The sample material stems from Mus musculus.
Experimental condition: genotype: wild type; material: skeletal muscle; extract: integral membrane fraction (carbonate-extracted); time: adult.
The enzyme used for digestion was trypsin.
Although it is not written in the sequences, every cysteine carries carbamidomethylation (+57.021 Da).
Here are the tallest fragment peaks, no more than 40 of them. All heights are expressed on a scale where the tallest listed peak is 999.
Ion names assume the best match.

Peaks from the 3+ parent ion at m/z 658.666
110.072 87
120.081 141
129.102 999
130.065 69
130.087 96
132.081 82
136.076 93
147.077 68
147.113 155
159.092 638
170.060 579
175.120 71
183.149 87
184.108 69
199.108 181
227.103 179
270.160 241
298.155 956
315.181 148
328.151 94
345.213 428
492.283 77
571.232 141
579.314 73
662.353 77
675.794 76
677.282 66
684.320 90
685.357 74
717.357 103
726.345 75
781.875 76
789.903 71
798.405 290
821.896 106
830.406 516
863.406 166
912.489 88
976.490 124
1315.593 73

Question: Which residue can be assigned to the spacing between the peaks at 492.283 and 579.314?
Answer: The residue mass of serine (S) is 87.032, which matches the gap of 87.031.

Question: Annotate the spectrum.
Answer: 110.07 imm H | 120.08 imm F | 129.10 y1-18 | 130.09 y1-17 | 147.11 y1 | 159.09 imm W | 199.11 internal PT | 227.10 internal PE | 298.16 b2-17 | 315.18 b2 | 328.15 internal PET | 345.21 y3 | 492.28 y4 | 571.23 internal PETNE | 579.31 y5 | 662.35 y6-64 | 684.32 internal PETNEI | 685.36 y12-64(2+) | 717.36 y12(2+) | 726.35 y6 | 781.88 y13(2+) | 798.41 y14-64(2+) | 821.90 y14-17(2+) | 830.41 y14(2+) | 863.41 y7 | 912.49 y8-64 | 976.49 y8

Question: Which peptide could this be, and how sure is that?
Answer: WKPETNEILHM(ox)SFPTK
Conf.: very high
Also possible: none close

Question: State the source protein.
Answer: Trimeric intracellular cation channel type A (Tmem38a, Q3TMP8), residues 173 to 188.

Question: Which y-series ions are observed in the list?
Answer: y1, y3, y4, y5, y6, y7, y8, y12, y13 and y14.

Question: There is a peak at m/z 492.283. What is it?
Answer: What appears at m/z 492.283 is y4, namely the last 4 residues (FPTK), charge 1+.